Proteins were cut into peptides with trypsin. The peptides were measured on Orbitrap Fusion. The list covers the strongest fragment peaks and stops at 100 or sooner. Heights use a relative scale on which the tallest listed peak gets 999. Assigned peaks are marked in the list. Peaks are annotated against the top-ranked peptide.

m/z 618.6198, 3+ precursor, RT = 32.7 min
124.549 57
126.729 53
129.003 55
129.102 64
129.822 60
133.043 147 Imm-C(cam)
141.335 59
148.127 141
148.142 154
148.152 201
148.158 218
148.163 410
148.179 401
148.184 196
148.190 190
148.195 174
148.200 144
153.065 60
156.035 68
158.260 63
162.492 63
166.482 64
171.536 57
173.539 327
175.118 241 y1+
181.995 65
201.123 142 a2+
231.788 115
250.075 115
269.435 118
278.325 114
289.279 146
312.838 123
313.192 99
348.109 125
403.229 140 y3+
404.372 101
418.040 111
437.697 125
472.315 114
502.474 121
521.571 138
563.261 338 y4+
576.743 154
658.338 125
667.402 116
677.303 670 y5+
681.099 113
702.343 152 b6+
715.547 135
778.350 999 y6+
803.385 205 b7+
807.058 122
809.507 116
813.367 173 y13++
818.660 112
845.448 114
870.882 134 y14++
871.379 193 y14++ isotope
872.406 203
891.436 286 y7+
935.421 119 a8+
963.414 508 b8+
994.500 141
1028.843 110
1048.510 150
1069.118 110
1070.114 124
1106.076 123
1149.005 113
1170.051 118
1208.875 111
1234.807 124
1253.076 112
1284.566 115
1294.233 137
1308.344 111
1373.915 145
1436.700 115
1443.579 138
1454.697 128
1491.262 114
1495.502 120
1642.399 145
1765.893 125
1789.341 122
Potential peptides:
* LDSRTETC[Carbamidomethyl]ITNC[Carbamidomethyl]VER, probability 0.70
* IDSRTETC[Carbamidomethyl]ITNC[Carbamidomethyl]VER, probability 0.30
Measured neutral mass: 1852.838 Da